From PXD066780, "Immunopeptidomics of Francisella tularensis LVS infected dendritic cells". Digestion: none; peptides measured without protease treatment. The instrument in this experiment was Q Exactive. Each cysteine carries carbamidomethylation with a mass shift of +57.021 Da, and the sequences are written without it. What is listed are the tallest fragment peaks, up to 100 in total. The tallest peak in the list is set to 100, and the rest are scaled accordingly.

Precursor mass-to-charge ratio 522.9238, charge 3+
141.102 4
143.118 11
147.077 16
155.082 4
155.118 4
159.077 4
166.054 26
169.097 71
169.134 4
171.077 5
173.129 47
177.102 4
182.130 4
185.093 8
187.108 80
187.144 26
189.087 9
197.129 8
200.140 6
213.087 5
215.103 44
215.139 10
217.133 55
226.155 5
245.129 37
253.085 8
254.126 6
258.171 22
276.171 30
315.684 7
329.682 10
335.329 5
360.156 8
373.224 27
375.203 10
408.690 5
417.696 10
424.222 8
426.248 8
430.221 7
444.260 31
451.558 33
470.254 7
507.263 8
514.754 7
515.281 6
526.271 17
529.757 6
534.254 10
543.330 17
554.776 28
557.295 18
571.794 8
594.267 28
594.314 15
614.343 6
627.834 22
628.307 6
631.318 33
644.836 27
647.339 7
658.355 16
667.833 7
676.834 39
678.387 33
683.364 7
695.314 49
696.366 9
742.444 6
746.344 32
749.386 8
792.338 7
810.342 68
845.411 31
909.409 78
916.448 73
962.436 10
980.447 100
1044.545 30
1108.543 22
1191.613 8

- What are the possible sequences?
  VDPFKAVDTNRASM(+15.99), probability 0.99

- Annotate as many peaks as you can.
  980.45: y9
187.11: a2
909.41: y8
916.45: y9-CH4SO
810.34: y7
695.31: y6
215.10: b2
676.83: y12++
451.56: y12+++
631.32: y6-CH4SO
746.34: y7-CH4SO
444.26: int PFKA
845.41: y8-CH4SO
1044.55: y10-CH4SO
554.78: y10++
594.27: y5
373.22: int PFK
644.84: y12-CH4SO++
166.05: y1
1108.54: y10
543.33: int PFKAV
658.36: b6
962.44: y9-H2O
329.68: b6++
189.09: y2-CH4SO
360.16: int DPF
253.09: y2
1191.61: y11-CH4SO
792.34: y7-H2O
667.83: y12-H2O++
628.31: y11++